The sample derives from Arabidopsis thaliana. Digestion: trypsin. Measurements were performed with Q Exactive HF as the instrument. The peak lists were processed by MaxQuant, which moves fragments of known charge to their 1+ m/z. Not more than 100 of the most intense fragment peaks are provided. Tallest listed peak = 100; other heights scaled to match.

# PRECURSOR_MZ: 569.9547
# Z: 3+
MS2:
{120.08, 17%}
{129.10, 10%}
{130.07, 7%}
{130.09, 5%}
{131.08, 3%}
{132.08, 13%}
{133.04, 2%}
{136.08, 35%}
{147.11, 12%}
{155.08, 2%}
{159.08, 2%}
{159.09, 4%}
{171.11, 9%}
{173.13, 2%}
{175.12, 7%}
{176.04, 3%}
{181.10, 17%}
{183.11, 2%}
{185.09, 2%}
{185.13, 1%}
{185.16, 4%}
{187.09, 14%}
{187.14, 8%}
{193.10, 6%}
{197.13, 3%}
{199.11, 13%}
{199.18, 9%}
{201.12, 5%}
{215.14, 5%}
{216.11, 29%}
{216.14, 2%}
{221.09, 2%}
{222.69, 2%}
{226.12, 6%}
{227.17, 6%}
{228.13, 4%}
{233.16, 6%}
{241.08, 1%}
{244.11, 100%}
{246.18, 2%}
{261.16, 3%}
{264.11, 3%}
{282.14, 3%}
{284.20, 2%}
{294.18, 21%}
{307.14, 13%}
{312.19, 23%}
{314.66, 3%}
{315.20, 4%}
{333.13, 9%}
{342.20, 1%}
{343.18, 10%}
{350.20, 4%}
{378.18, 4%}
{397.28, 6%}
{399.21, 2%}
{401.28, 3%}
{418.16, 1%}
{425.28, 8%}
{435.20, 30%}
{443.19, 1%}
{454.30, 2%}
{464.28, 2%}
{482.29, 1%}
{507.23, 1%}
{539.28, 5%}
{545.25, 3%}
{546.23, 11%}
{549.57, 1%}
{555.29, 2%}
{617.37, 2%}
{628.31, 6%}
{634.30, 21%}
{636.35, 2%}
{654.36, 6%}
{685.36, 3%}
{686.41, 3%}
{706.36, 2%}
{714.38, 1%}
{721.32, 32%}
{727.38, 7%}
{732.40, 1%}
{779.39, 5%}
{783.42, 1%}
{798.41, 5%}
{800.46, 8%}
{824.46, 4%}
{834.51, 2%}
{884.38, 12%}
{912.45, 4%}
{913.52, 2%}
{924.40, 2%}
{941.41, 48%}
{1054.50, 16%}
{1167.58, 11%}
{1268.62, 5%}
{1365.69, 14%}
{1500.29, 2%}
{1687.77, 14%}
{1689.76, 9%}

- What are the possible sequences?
  GWVPTLLGYSAQGAC[+57.0215]K (confidence 0.99)

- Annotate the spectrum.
  129.10 y1-18; 130.09 y1-17; 131.08 int SA-28; 133.04 C(cam) immonium; 136.08 Y immonium; 147.11 y1; 159.08 int SA; 159.09 W immonium; 171.11 int LG; 181.10 int PT-18; 187.14 int TL-28; 193.10 int GY-28; 197.13 int VP; 199.11 int PT; 199.18 int LL-28; 215.14 int TL; 216.11 a2; 221.09 int GY; 227.17 int LL; 244.11 b2; 282.14 y5^2; 284.20 int LLG; 294.18 int PTL-18; 307.14 y2; 312.19 int PTL; 343.18 b3; 378.18 y3; 425.28 int PTLL; 435.20 y4; 482.29 int PTLLG; 546.23 y5-17; 634.30 y6; 636.35 b6-18; 654.36 b6; 721.32 y7; 824.46 b8; 884.38 y8; 924.40 y9-17; 941.41 y9; 1054.50 y10; 1167.58 y11; 1268.62 y12; 1365.69 y13

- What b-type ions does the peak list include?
  b2, b3, b6 and b8.

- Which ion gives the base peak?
  mz=244.11; ion=b2; description=the first 2 residues (GW), charge 1+